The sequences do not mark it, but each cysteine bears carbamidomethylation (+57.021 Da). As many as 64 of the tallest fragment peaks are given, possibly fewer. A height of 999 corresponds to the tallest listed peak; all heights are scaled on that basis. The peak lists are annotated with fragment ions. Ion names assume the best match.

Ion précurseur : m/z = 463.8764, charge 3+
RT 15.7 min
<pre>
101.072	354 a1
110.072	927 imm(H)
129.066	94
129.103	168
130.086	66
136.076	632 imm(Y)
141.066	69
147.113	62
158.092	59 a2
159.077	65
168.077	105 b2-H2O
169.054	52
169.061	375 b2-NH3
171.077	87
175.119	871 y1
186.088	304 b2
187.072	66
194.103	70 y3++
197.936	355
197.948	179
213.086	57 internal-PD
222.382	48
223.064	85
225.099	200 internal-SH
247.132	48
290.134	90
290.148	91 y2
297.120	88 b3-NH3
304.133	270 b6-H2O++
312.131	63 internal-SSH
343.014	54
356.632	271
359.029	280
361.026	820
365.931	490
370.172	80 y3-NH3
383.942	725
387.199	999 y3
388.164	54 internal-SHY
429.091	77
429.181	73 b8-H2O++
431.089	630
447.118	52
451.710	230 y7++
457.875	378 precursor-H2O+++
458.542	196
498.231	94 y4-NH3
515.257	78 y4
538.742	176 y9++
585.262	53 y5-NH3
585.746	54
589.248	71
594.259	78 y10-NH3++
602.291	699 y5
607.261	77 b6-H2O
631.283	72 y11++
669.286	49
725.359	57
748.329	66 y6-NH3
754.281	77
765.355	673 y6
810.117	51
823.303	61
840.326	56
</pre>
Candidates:
1. QGQSSHYSQPDR, very strong
Mods: none; Calculated mass: 1388.6069 Da; Error: +0.3 ppm; Intensity explained: 60%; Protein match: Repetin (RPTN, Q6XPR3); Protein positions: 325-336; Protein's organism: Homo sapiens; Stretches of unproven order: none

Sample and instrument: The sample comes from Homo sapiens. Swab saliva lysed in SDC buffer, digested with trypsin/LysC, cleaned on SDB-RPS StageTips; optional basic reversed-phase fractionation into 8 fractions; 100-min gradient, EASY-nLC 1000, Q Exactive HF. Sample conditions: material: saliva; clinical group: healthy; fraction: 1. enzyme=trypsin. Fragmentation = HCD.